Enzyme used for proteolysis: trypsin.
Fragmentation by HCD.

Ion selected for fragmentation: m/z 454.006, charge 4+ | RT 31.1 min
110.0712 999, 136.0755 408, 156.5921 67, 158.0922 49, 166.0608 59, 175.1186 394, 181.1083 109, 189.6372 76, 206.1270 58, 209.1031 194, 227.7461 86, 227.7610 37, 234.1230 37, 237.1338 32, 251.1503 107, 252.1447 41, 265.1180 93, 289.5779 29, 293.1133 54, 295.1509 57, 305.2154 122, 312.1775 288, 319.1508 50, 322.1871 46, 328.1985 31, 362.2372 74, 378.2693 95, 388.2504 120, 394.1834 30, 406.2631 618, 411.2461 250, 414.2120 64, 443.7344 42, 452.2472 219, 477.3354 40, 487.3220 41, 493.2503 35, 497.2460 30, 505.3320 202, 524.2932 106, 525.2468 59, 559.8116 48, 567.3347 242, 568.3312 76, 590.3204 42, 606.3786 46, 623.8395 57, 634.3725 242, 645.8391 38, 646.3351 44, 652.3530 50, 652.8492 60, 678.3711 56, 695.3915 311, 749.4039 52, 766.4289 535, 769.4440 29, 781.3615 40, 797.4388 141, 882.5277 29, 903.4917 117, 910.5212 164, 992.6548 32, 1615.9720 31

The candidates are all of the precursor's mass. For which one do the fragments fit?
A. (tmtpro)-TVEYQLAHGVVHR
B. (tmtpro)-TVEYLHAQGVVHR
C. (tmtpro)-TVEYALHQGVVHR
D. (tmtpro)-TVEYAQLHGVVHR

Candidate B.

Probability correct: 99%
Annotation: y1 at 175.1186; y2 at 312.1775; y2^2 at 156.5921; y3 at 411.2461; y3^2 at 206.1270; y5 at 567.3347; y6 at 695.3915; y7 at 766.4289; y8 at 903.4917; y8^2 at 452.2472; y10^2 at 590.3204; b1 at 406.2631; b2 at 505.3320; b3 at 634.3725; b4 at 797.4388; b5 at 910.5212; b6^2 at 524.2932; b7^2 at 559.8116; b8^2 at 623.8395; b9^2 at 652.3530; y1-NH3 at 158.0922; y2-NH3 at 295.1509; y6-NH3 at 678.3711; y7-NH3 at 749.4039; y8-NH3^2 at 443.7344; y11-H2O^2 at 645.8391; y11-NH3^2 at 646.3351; b2-H2O at 487.3220; a1 at 378.2693; a2 at 477.3354; a3 at 606.3786; a4 at 769.4440; a5 at 882.5277; internal HA-CO at 181.1083; internal HA at 209.1031; internal VH at 237.1338; internal LH at 251.1503; internal EY-CO at 265.1180; internal EY at 293.1133; internal LHA at 322.1871; internal HAQG at 394.1834; internal YLH at 414.2120; immonium H at 110.0712; immonium Y at 136.0755; tag ion at 305.2154; b9^2 13C at 652.8492